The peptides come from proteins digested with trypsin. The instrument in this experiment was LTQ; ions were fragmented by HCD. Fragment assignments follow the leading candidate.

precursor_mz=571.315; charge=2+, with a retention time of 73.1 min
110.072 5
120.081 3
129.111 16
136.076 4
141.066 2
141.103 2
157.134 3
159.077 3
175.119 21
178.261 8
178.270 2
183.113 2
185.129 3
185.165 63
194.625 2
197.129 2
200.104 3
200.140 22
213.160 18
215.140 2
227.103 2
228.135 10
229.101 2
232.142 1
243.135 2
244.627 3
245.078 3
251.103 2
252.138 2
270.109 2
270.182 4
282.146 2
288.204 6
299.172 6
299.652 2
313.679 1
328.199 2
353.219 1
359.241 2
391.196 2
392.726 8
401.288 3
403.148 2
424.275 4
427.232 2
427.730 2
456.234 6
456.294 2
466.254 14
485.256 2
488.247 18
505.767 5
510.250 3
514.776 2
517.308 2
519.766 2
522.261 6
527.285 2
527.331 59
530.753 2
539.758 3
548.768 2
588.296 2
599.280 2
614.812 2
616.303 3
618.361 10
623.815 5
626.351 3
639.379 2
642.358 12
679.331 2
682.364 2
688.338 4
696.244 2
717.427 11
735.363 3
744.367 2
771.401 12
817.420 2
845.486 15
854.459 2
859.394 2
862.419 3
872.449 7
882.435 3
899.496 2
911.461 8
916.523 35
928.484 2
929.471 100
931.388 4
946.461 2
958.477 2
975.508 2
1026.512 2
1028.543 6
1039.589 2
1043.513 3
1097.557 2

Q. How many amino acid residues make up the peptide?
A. Residue count: 11.

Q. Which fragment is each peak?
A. y9+ = 929.471; a2+ = 185.165; y5+ = 527.331; y1+ = 175.119; b2+ = 213.160; y7+ = 771.401; y6+ = 642.358; y9-H2O+ = 911.461; y8+ = 872.449; y2+ = 288.204; y10+ = 1028.543; y9-H2O++ = 456.234; y10-H2O++ = 505.767; b3+ = 270.182; internal AI-CO = 157.134; internal AI = 185.129; internal Q(+0.98)D = 245.078; internal GT = 159.077; y3+ = 359.241; internal GTQ(+0.98)D = 403.148; internal GT-H2O = 141.066; y10++ = 514.776; b4-H2O+ = 353.219

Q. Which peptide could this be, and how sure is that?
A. LVGTQ(+0.98)DPAAIR, 0.99

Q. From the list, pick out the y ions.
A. y1, y2, y3, y5, y6, y7, y8, y9 and y10.

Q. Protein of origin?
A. Succinyl-diaminopimelate desuccinylase protein (dapE1, Q2KDW3), residues 337 to 347.

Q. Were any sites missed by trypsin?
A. No, none.